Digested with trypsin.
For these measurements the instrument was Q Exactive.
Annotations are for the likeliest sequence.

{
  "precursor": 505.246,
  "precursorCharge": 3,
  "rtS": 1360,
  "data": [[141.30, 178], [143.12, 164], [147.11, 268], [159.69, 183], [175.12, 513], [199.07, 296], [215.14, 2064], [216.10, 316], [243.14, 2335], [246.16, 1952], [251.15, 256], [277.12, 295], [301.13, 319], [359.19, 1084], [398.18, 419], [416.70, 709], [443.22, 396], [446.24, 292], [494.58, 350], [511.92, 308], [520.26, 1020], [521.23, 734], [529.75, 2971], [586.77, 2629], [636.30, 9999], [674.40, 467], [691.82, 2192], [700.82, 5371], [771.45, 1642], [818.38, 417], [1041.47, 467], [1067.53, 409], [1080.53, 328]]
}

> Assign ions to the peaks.
y1 +R 175.12; y2 +A 246.16; y4 +AE 446.24; y6^2 +RD 359.19; y7^2 +D 416.70; y9^2 +PE 529.75; y10^2 +N 586.77; y11^2 +V 636.30; y12^2 +E 700.82; b2 +IE 243.14; y9-NH3 1041.47; y9-NH3^2 521.23; y12-H2O^2 691.82; a2 215.14

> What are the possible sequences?
IEVNPEDRDAEAR [confident]

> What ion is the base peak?
The peak at m/z 636.30 is the ion y11^2, which here means the last 11 residues (VNPEDRDAEAR), charge 2+.